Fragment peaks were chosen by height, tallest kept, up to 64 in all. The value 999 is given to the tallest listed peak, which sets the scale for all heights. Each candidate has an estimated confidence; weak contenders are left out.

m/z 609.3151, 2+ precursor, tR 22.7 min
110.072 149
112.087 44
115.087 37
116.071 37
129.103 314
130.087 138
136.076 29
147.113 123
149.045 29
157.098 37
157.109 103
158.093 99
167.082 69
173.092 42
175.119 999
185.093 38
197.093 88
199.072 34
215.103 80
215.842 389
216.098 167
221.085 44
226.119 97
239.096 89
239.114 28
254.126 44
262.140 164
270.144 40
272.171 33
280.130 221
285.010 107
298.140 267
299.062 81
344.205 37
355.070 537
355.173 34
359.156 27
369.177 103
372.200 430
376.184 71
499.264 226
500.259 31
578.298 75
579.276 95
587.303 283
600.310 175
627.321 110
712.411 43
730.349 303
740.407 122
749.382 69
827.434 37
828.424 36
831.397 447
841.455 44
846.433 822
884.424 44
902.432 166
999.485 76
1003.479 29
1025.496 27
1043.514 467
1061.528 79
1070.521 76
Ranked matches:
1. TNRPGISTTDR (98%)
Formula: C48H84N18O19 | Calculated monoisotopic mass: 1216.6160 Da | Bond coverage: 6 of 10 | Residues whose order the peaks leave open: T1-N2, G5-I6, S7-T8, T9-D10
What each peak is:
m/z 175.12: y1
m/z 579.28: y5
m/z 749.38: y7
m/z 846.43: y8
m/z 216.10: b2
m/z 372.20: b3
m/z 827.43: b8
m/z 1043.51: b10
m/z 157.11: y1-H2O
m/z 158.09: y1-NH3
m/z 828.42: y8-H2O
m/z 199.07: b2-NH3
m/z 355.17: b3-NH3
m/z 1025.50: b10-H2O
m/z 344.21: a3
m/z 600.31: prec-H2O 2+
m/z 112.09: imm. R-NH3

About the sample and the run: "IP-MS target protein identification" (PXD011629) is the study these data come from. Sample conditions: material: SDS-PAGE gel band of immunoprecipitate; treatment: immunoprecipitation with monoclonal antibody; extract: antibody pull-down, in-gel digest. Proteins were proteolysed with trypsin. These are HCD spectra.